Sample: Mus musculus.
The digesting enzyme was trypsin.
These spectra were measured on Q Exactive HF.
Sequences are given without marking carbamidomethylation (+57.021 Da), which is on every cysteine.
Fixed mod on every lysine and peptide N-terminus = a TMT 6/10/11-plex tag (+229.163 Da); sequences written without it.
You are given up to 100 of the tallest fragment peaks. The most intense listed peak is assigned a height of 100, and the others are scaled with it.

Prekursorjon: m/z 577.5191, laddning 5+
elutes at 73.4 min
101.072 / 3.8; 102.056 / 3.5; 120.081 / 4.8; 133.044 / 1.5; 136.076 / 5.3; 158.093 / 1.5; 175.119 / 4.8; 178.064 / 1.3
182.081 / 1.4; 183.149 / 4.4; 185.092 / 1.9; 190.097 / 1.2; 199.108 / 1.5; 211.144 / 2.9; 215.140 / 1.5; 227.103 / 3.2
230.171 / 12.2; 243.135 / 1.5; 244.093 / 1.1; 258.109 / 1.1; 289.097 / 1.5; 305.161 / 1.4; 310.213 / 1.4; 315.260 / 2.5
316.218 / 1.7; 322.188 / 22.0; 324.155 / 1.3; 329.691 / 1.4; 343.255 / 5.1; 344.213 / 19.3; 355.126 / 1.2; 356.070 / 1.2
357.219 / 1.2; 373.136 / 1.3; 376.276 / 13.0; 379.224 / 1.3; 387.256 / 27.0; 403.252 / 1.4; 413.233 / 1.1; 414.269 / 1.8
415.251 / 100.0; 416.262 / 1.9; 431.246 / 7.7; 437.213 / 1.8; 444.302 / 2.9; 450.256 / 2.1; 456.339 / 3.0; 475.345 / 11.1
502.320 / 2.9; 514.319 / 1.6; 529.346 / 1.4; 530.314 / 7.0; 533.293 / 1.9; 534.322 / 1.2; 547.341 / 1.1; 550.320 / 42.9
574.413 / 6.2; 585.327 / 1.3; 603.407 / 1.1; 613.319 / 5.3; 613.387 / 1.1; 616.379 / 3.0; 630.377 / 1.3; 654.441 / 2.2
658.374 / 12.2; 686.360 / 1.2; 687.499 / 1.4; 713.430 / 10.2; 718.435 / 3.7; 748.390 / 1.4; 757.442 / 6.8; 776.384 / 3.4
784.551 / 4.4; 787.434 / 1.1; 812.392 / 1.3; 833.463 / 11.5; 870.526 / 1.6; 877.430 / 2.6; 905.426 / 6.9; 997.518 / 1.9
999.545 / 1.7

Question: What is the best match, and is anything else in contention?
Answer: GGSVQVLEDQELTCQPEPLVVK
Probability: 99%

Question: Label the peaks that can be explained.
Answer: 376.28 is y(1), 475.35 is y(2), 574.41 is y(3), 687.50 is y(4), 784.55 is y(5), 344.21 is b(2), 431.25 is b(3), 530.31 is b(4), 658.37 is b(5), 757.44 is b(6), 870.53 is b(7), 413.23 is b(3)-H2O, 316.22 is a(2), 403.25 is a(3), 502.32 is a(4), 630.38 is a(5), 310.21 is int. PLV, 324.16 is int. PEP, 355.13 is int. EDQ-H2O, 373.14 is int. EDQ, 101.07 is imm Q, 102.06 is imm E, 133.04 is imm C(cam), 230.17 is whole tag
Further peaks fit a co-eluting peptide: GYYYEIPSIGAIR [z=3] - 175.12 is y(1), 416.26 is y(4), 450.26 is b(2), 529.35 is y(5), 613.32 is b(3), 616.38 is y(6), 713.43 is y(7), 776.38 is b(4), 905.43 is b(5)